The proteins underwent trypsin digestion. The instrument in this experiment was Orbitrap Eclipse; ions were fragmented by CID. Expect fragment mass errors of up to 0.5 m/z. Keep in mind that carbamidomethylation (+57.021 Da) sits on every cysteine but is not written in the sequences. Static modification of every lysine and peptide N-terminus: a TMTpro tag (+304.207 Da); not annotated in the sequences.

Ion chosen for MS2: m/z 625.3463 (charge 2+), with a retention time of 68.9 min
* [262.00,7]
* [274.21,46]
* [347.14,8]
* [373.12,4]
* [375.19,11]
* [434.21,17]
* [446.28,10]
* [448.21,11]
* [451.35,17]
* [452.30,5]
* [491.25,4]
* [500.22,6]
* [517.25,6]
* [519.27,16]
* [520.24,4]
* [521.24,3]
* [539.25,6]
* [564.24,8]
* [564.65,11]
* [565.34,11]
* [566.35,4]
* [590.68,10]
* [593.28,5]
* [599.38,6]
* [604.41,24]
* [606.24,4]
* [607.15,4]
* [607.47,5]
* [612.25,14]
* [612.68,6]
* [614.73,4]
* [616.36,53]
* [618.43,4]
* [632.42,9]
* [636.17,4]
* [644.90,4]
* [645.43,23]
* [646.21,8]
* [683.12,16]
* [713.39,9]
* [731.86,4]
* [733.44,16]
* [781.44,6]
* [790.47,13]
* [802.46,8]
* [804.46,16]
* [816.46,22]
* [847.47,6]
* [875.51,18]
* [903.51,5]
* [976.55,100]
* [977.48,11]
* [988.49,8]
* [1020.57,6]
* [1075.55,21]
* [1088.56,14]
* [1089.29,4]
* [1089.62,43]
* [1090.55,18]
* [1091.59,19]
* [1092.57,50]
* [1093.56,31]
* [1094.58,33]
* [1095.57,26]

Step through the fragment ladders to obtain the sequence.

For the precursor at m/z 625.3463 in charge state 2+, the neutral mass is 1248.678 Da.

b series, reading in from the N-terminus, initial value a proton (1.007):
b1 434.21: +433.20 = E with the terminal +304.21
b2 491.25: +57.04 = G
b3 604.41: +113.16 = L/I
b4 790.47: +186.06 = W
b5 847.47: +57.00 = G
b6 976.55: +129.08 = E
b7 1075.55: +99.00 = V
Remaining mass between the last b ion and MH+ - H2O: 156.12 = R

The matched peptide is EGIWGEVR, calculated mass 1248.679 Da. These steps cannot tell L from I.

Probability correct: 99%
Assignments: y2 (274.21); b1 (434.21); b2 (491.25); b3 (604.41); parent-18^2 (616.36); b4 (790.47); y7 (816.46); b5 (847.47); b6 (976.55); b6 M+1 (977.48); b7 (1075.55)